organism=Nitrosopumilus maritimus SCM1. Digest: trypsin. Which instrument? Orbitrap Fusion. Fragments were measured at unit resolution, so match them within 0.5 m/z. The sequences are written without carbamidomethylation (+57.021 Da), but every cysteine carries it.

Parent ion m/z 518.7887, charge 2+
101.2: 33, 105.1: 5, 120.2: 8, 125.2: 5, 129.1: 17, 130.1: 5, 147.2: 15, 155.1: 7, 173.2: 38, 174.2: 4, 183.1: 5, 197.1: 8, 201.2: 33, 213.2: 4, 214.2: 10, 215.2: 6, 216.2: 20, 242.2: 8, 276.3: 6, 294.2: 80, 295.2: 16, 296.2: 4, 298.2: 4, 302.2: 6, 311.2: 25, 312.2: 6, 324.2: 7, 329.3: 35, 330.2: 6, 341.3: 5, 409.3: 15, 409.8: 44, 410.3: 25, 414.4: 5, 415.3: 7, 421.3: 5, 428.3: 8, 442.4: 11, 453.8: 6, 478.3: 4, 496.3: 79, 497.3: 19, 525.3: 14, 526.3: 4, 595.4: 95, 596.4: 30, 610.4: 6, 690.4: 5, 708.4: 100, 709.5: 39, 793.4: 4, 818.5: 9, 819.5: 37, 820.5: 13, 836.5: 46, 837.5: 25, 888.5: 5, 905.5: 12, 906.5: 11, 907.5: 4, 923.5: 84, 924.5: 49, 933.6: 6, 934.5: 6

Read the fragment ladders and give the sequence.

The neutral mass calculated from the precursor m/z 518.7887 and charge 2+ is 1035.563 Da.

y ladder (C-terminus first), start = water + proton (19.018):
y1 147.2: +128.2 = K/Q
y2 294.2: +147.0 = F
y3 409.3: +115.1 = D
y4 496.3: +87.0 = S
y5 595.4: +99.1 = V
y6 708.4: +113.0 = L/I
y7 836.5: +128.1 = K/Q
y8 923.5: +87.0 = S
From the final y ion to the full peptide (MH+): 113.1 = L/I

From the N-terminus, the b series, with one proton (1.007) as its origin:
b2 201.2: +200.2 = possibly A + E, or L/I + S, or T + V
b3 329.3: +128.1 = K/Q
b4 442.4: +113.1 = L/I

LSQLVSDFK matches; calculated mass 1035.560 Da. Note that the steps do not separate L from I or K from Q.

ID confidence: confident, 99%
Ions assigned:
120.2 → immonium F
129.1 → y1-H2O
147.2 → y1
173.2 → a2
183.1 → b2-H2O
201.2 → b2
276.3 → y2-H2O
294.2 → y2
298.2 → y5++
311.2 → b3-H2O
329.3 → b3
409.3 → y3
414.4 → a4
442.4 → b4
478.3 → y4-H2O
496.3 → y4
497.3 → y4 M+1
595.4 → y5
596.4 → y5 M+1
610.4 → b6-H2O
690.4 → y6-H2O
708.4 → y6
709.5 → y6 M+1
818.5 → y7-H2O
819.5 → y7-NH3
820.5 → y7-NH3 M+1
836.5 → y7
837.5 → y7 M+1
905.5 → y8-H2O
923.5 → y8
924.5 → y8 M+1